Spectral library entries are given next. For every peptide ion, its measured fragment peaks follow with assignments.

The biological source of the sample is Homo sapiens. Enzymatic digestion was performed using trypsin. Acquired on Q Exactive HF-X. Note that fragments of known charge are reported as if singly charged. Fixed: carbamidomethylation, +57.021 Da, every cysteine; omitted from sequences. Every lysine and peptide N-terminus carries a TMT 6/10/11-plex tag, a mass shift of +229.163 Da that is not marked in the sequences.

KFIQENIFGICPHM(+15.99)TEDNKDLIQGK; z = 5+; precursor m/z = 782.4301
<peaks>
- 101.071; 0.06 <Imm-Q>
- 102.055; 0.07 <Imm-E>
- 110.072; 0.39 <Imm-H>
- 120.081; 0.28 <Imm-F>
- 133.043; 0.21 <Imm-C(cam)>
- 136.076; 0.27
- 166.062; 0.05
- 175.120; 0.25
- 207.125; 0.24 <internal PH-CO>
- 230.171; 0.58 <whole tag>
- 235.120; 0.16 <internal PH>
- 248.182; 0.22
- 376.277; 0.16 <y1>
- 433.298; 0.25 <y2>
- 561.358; 0.25 <y3>
- 587.430; 0.11 <b1>
- 674.442; 0.08 <y4>
- 706.504; 0.08 <a2>
- 734.499; 0.11 <b2>
- 766.631; 0.06
- 770.035; 0.18
- 770.235; 0.28
- 770.429; 0.11
- 787.527; 0.12 <y5>
- 819.588; 0.13 <a3>
- 847.583; 0.18 <b3>
- 975.642; 0.20 <b4>
- 1076.690; 0.06 <a5>
- 1104.686; 0.22 <b5>
- 1142.722; 0.10
- 1190.736; 0.07 <a6>
- 1218.729; 1.00 <b6>
- 1303.820; 0.15 <a7>
- 1305.785; 0.07
- 1331.814; 0.68 <b7>
- 1358.774; 0.06
- 1373.858; 0.22 <y8>
- 1433.846; 0.25
- 1457.842; 0.11
- 1478.884; 0.30 <b8>
- 1503.843; 0.09
- 1518.877; 0.09 <b9-NH3>
- 1535.905; 0.97 <b9>
- 1572.852; 0.07
- 1617.930; 0.20 <y10>
- 1622.002; 0.07
- 1648.990; 0.28 <b10>
- 1700.963; 0.05 <y11-H2O>
- 1718.978; 0.37 <y11>
- 1781.030; 0.06 <a11>
- 1802.011; 0.47 <y12-CH4SO>
- 1809.020; 0.17 <b11>
- 1867.024; 0.06
- 1939.073; 0.12 <y13-CH4SO>
- 2004.073; 0.08
- 2016.141; 0.14
- 2036.127; 0.34 <y14-CH4SO>
- 2044.139; 0.10
- 2101.127; 0.08
- 2197.157; 0.05
- 2765.584; 0.08
- 2791.686; 0.07
- 3058.621; 0.10
- 3689.026; 0.09
</peaks>
Conf.: 98%